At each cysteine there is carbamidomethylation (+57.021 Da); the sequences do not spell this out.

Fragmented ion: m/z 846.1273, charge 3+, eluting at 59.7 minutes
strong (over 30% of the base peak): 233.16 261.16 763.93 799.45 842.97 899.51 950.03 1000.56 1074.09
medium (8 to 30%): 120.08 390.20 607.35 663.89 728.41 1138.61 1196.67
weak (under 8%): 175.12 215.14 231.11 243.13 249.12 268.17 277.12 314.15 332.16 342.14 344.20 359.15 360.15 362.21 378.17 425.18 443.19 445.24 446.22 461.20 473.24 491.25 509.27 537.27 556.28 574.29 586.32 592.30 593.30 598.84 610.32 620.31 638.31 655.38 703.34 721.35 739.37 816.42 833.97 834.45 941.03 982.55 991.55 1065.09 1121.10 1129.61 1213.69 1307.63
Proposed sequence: FLEFTTLSAAELPGSSAVRLASLR - 0.99
Mass error: -3.8 ppm; Source protein: Raftlin (RFTN1, Q14699); Precursor neutral mass: 2535.360 Da; Residues the ladder does not order: F1-L2, P13-L23
Interpreted peaks:
immonium F	120.08
y1	175.12
internal TL	215.14
internal FT-H2O	231.11
a2	233.16
internal LE	243.13
internal FT	249.12
b2	261.16
internal LPG	268.17
internal EF	277.12
internal SAAE	359.15
internal EFT-H2O	360.15
a3	362.21
internal EFT	378.17
b3	390.20
internal LEFT	491.25
a4	509.27
b4	537.27
y12-NH3^2+	598.84
y12^2+	607.35
a5	610.32
b5-H2O	620.31
b5	638.31
y13-NH3^2+	655.38
y13^2+	663.89
b6-H2O	721.35
y14^2+	728.41
b6	739.37
y15^2+	763.93
y16^2+	799.45
y17-H2O^2+	833.97
y17^2+	842.97
y18^2+	899.51
y19-H2O^2+	941.03
y19^2+	950.03
y20-H2O^2+	991.55
y20^2+	1000.56
y21-H2O^2+	1065.09
y21^2+	1074.09
y22-H2O^2+	1129.61
y22^2+	1138.61
y12-NH3	1196.67
y12	1213.69

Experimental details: Sample from Homo sapiens. The proteins were cleaved with trypsin. Acquired with HCD fragmentation.